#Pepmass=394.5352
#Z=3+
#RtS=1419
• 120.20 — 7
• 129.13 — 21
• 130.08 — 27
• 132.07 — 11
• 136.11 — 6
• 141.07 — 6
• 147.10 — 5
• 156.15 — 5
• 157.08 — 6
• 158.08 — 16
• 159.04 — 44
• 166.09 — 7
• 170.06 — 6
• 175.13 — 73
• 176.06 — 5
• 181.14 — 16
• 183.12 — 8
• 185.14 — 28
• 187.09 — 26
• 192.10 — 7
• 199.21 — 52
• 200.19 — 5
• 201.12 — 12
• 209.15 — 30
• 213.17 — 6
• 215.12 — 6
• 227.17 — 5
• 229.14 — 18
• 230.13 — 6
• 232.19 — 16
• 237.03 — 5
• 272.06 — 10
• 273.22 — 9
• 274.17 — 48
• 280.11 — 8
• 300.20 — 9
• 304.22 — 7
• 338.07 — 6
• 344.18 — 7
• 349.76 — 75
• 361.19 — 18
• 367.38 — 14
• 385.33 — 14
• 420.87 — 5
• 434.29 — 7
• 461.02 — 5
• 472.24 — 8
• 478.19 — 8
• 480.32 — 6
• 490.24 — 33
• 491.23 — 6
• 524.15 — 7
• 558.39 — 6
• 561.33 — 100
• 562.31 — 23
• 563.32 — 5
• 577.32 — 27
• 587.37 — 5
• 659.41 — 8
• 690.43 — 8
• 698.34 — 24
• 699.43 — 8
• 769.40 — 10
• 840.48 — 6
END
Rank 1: LIDAAHAEADR - 0.99
Formula: C49H80N16O18 | Precursor error: +0.1 ppm | Matched intensity: 53% | Bonds covered: 8 of 10 | Protein: Cell division initiation protein (MSMEG_2416, A0QV18) | Residues: 189-199 | Measured neutral mass: 1180.584 Da
Annotated peaks: y(5) 561.33, y(6)++ 349.76, y(1) 175.13, a(2) 199.21, y(4) 490.24, b(2)-H2O 209.15, y(6) 698.34, y(5) M+1 562.31, y(3) 361.19, y(3)++ 181.14, y(1)-NH3 158.08, y(7)++ 385.33, y(2)-H2O or y(5)-H2O++ 272.06, y(7) 769.40, y(4)-H2O 472.24, y(6) M+1 699.43, y(9)++ 478.19, y(3)-NH3 344.18, y(4) M+1 491.23, y(1)-H2O 157.08, y(8) 840.48, b(2) 227.17, y(8)++ 420.87

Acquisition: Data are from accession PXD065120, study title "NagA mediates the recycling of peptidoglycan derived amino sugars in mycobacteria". Species of origin: Mycolicibacterium smegmatis. Experimental condition: material: whole cells; medium: Middlebrook 7H9; time: mid-exponential phase (OD600 0.8); genotype: wild type. Enzyme used for proteolysis: trypsin. Note that the instrument was Orbitrap Fusion. Expect fragment mass errors of up to 0.5 m/z.